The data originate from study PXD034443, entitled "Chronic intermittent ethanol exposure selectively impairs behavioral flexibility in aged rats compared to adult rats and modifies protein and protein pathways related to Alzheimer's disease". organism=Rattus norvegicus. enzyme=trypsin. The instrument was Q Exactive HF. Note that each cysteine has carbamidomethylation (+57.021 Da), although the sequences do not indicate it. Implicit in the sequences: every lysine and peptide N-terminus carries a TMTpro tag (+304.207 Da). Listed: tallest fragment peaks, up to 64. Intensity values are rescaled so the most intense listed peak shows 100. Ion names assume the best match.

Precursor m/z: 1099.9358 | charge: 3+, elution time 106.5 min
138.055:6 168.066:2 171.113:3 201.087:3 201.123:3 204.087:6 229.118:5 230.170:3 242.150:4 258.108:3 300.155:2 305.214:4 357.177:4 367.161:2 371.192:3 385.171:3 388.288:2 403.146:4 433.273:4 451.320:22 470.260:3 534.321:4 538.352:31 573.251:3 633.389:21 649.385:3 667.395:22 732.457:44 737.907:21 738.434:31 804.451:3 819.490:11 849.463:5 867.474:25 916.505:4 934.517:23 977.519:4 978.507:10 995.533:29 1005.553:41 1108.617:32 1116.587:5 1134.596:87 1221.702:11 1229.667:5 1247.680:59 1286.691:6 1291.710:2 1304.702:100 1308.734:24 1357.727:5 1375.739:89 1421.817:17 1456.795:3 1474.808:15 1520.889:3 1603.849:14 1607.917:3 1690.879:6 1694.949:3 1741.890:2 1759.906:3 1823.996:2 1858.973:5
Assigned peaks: 451.320 (y1 +K); 538.352 (y2 +S); 667.395 (y3 +E); 738.434 (y4 +A); 867.474 (y5 +E); 995.533 (y6 +Q); 1108.617 (y7 +L); 1221.702 (y8 +L); 1308.734 (y9 +S); 1421.817 (y10 +I); 1520.889 (y11 +V); 1607.917 (y12 +S); 1694.949 (y13 +S); 1823.996 (y14 +E); 433.273 (b1 +Q); 534.321 (b2 +T); 633.389 (b3 +V); 732.457 (b4 +V); 819.490 (b5 +S); 934.517 (b6 +D); 1005.553 (b7 +A); 1134.596 (b8 +E); 1247.680 (b9 +L); 1304.702 (b10 +G); 1375.739 (b11 +A); 1474.808 (b12 +V); 1603.849 (b13 +E); 1690.879 (b14 +S); 649.385 (y3-H2O); 849.463 (y5-H2O); 977.519 (y6-H2O); 978.507 (y6-NH3); 1291.710 (y9-NH3); 916.505 (b6-H2O); 1116.587 (b8-H2O); 1229.667 (b9-H2O); 1286.691 (b10-H2O); 1357.727 (b11-H2O); 1456.795 (b12-H2O); 1759.906 (b15-H2O); 1858.973 (b16-H2O); 171.113 (int(LG)); 201.087 (int(AE)); 201.123 (int(TV)); 229.118 (int(VE)); 242.150 (int(LQ)); 258.108 (int(QE)); 300.155 (int(ELG)); 357.177 (int(GAVE)); 371.192 (int(LQE)); 403.146 (int(SDAE)); 305.214 (tag ion)
Sequences that fit:
1. QTVVSDAELGAVESSVISLLQEAESK (confidence 0.99)
Precursor mass error: +0.2 ppm
Intensity explained: 94%
Backbone bonds with an ion: 25 of 25
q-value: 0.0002